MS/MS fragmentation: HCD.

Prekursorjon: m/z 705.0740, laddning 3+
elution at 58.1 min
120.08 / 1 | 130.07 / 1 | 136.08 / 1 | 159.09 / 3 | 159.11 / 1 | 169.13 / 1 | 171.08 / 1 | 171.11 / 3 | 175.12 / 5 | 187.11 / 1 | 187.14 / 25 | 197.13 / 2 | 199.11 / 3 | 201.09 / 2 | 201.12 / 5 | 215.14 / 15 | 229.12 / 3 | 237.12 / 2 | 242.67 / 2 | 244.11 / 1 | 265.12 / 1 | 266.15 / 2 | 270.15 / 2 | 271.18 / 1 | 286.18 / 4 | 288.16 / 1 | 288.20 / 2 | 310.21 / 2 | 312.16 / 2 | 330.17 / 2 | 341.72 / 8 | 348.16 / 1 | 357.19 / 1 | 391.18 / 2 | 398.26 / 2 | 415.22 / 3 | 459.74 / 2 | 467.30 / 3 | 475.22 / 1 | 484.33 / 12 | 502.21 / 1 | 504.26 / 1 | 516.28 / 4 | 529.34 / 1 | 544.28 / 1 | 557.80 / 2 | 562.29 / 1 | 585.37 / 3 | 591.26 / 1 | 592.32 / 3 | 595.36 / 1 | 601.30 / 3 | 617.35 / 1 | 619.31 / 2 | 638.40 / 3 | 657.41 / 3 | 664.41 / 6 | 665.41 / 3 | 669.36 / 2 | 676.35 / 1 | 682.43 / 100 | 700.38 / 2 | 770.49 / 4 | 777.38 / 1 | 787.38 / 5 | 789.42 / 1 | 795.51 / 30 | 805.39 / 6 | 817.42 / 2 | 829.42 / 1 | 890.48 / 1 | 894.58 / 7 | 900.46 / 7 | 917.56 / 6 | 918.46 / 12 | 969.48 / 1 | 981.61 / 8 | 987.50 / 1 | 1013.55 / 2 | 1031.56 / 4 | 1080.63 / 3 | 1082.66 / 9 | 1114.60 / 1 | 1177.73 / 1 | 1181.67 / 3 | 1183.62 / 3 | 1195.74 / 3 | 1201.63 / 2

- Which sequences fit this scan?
  TLAEFGWLLTSVLPTPVLR [99%]

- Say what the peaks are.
  175.12 [y1]; 288.20 [y2]; 484.33 [y4]; 242.67 [y4++]; 585.37 [y5]; 682.43 [y6]; 341.72 [y6++]; 795.51 [y7]; 398.26 [y7++]; 894.58 [y8]; 981.61 [y9]; 1082.66 [y10]; 1195.74 [y11]; 215.14 [b2]; 286.18 [b3]; 415.22 [b4]; 562.29 [b5]; 619.31 [b6]; 805.39 [b7]; 1031.56 [b9]; 271.18 [y2-NH3]; 467.30 [y4-NH3]; 664.41 [y6-H2O]; 1177.73 [y11-H2O]; 197.13 [b2-H2O]; 544.28 [b5-H2O]; 601.30 [b6-H2O]; 787.38 [b7-H2O]; 900.46 [b8-H2O]; 1013.55 [b9-H2O]; 1114.60 [b10-H2O]; 1201.63 [b11-H2O]; 187.14 [a2]; 159.11 [int SV-CO]; 171.11 [int PT-CO]; 187.11 [int SV]; 199.11 [int PT]; 201.09 [int AE]; 244.11 [int GW]; 270.15 [int TSV-H2O]; 288.16 [int TSV]; 310.21 [int VLP]; 348.16 [int AEF]; 357.19 [int GWL]; 391.18 [int FGW]; 504.26 [int FGWL]; 120.08 [imm. F]; 159.09 [imm. W]

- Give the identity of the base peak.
  The annotation at m/z 682.43 is y6, which stands for the last 6 residues (PTPVLR), charge 1+.